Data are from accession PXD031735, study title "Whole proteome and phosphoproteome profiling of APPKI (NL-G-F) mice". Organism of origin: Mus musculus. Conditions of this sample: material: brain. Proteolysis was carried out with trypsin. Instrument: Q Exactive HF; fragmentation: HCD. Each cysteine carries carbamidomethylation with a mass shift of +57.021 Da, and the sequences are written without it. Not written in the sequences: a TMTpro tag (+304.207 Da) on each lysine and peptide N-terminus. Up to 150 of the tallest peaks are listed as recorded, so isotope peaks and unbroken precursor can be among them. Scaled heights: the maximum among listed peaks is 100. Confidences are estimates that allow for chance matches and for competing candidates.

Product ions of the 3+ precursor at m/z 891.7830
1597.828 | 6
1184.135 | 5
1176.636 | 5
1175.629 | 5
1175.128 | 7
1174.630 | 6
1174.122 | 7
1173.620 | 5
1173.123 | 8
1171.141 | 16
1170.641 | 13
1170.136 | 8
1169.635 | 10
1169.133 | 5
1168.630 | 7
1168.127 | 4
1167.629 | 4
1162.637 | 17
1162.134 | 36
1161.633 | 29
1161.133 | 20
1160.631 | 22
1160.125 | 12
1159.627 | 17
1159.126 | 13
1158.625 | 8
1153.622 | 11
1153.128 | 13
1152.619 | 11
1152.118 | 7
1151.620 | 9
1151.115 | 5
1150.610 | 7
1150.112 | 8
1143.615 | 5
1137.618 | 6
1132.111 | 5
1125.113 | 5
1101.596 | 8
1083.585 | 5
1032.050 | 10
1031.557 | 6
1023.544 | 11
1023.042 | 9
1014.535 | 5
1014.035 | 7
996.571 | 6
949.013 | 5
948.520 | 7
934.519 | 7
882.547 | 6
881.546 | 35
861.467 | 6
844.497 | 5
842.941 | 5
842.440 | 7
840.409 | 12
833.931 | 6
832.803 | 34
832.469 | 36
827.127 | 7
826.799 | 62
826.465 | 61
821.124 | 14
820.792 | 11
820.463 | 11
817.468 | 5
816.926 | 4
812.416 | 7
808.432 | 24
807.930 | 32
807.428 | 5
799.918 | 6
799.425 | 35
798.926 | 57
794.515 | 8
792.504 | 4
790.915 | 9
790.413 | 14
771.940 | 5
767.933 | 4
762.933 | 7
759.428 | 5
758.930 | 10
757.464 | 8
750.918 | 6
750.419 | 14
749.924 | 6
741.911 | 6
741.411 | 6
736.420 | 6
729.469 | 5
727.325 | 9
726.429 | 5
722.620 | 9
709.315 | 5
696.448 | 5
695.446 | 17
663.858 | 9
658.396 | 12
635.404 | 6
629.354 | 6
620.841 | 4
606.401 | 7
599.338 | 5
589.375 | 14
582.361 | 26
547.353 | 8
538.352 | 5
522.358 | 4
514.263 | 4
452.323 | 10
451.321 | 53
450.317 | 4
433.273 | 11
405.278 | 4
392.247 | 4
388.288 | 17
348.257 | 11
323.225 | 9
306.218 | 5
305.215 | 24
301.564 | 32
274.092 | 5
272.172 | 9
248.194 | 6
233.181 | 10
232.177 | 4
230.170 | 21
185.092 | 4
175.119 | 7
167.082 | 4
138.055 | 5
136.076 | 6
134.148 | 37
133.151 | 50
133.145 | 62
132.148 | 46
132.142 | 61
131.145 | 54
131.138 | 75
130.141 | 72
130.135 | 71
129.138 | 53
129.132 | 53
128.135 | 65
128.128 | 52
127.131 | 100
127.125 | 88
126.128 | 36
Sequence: QRS[Phospho]VSQERLEDS[Phospho]VLMK
Probability correct: 80%
Competing matches: QRSVS[Phospho]QERLEDS[Phospho]VLMK (prob. 15%)
Protein: Rho GTPase-activating protein 21 (Arhgap21, Q6DFV3) | Protein's organism: Mus musculus | Measured neutral mass: 2672.327 Da
Fragment ions (first sequence): 126.13 is reporter | 127.13 is reporter | 127.13 is reporter | 128.13 is reporter | 128.14 is reporter | 129.13 is reporter | 129.14 is reporter | 130.14 is reporter | 130.14 is reporter | 131.14 is reporter | 131.15 is reporter | 132.14 is reporter | 132.15 is reporter | 133.15 is reporter | 133.15 is reporter | 134.15 is reporter | 305.22 is tag ion | 306.22 is tag ion+i | 405.28 is a1 | 433.27 is b1 | 451.32 is y1 | 452.32 is y1+i | 514.26 is internal RLED | 582.36 is y2 | 589.38 is b2 | 629.35 is b8-98^2 | 658.40 is b3-98 | 695.45 is y3 | 696.45 is y3+i | 750.42 is b10-98^2 | 750.92 is b10-98^2+i | 757.46 is b4-98 | 794.52 is y4 | 807.93 is b11-98^2 | 808.43 is b11-98^2+i | 844.50 is b5-98 | 1101.60 is b7-98